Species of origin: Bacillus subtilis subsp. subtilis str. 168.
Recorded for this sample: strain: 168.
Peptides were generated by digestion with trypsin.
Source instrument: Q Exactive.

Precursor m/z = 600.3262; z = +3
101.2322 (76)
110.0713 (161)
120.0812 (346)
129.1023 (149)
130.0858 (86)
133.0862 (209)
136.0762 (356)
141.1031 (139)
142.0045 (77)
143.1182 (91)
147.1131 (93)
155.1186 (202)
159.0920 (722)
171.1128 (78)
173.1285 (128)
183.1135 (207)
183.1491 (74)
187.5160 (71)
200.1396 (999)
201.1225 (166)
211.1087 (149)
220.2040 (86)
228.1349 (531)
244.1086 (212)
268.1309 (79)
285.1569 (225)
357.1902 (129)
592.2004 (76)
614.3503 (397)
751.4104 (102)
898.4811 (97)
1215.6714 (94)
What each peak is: {"immonium H": 110.0713, "immonium F": 120.0812, "y1-H2O": 129.1023, "y1-NH3": 130.0858, "internal LG-CO": 143.1182, "y1": 147.1131, "immonium W": 159.0920, "internal LG": 171.1128, "a2": 200.1396, "b2-NH3": 211.1087, "b2": 228.1349, "internal WG": 244.1086, "b3-NH3": 268.1309, "b3": 285.1569, "internal GIW": 357.1902, "y6": 614.3503, "y7": 751.4104, "y8": 898.4811}
Proposed peptide: NLGIWGIFFHPLAGEK
Estimated confidence: fairly high, 90%
Modified residues: none; Elemental formula: C88H127N21O20; Calculated mass: 1797.9566 Da; Precursor error: +0.1 ppm; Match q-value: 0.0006; Protein: Uncharacterized protein YccF (yccF, O34478); Location: 81-96; Termini: one end was not made by the enzyme